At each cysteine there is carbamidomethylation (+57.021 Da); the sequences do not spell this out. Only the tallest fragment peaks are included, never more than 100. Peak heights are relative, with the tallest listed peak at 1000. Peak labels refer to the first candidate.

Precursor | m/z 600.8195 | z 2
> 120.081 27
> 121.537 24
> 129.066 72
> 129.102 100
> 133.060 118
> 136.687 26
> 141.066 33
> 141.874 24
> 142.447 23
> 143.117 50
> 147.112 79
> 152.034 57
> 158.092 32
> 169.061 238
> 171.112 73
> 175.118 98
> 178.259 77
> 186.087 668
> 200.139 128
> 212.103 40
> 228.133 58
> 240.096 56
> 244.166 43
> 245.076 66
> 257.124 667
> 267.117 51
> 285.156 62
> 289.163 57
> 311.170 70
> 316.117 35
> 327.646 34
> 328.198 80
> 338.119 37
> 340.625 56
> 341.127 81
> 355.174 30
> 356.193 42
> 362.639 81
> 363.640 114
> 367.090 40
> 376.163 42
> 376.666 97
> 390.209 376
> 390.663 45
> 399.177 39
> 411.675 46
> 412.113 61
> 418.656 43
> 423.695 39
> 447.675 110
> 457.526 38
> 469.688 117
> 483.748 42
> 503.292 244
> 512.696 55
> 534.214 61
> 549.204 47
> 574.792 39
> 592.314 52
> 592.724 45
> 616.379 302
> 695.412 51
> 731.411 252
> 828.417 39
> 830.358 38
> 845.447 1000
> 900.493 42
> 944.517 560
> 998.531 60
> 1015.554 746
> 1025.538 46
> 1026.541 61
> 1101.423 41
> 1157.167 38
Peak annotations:
* 143.117 = int(AV-CO)
* 158.092 = a2
* 169.061 = b2-NH3
* 171.112 = int(AV)
* 175.118 = y1
* 186.087 = b2
* 240.096 = b3-NH3
* 257.124 = b3
* 285.156 = int(AVN)
* 289.163 = y2
* 328.198 = a4
* 356.193 = b4
* 390.209 = y3
* 503.292 = y4
* 592.314 = prec-NH3^2
* 616.379 = y5
* 731.411 = y6
* 828.417 = y7-NH3
* 845.447 = y7
* 944.517 = y8
* 998.531 = y9-NH3
* 1015.554 = y9
Peptide call: GQAVNDLITNR
Conf.: 99%
Chemical formula: C49H85N17O18; Error: -1.2 ppm; Share of listed intensity explained: 66%; From protein: Carboxylesterase 1F (Ces1f, Q91WU0); Position in protein: 94-104

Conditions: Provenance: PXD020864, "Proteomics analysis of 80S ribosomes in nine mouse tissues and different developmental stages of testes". Organism(s): Mus musculus. Sample details: material: liver; time: adult; extract: 80S ribosome (monosome) proteins. The digesting enzyme was trypsin. Mass spectrometer: Orbitrap Fusion Lumos. Fragmentation method: HCD.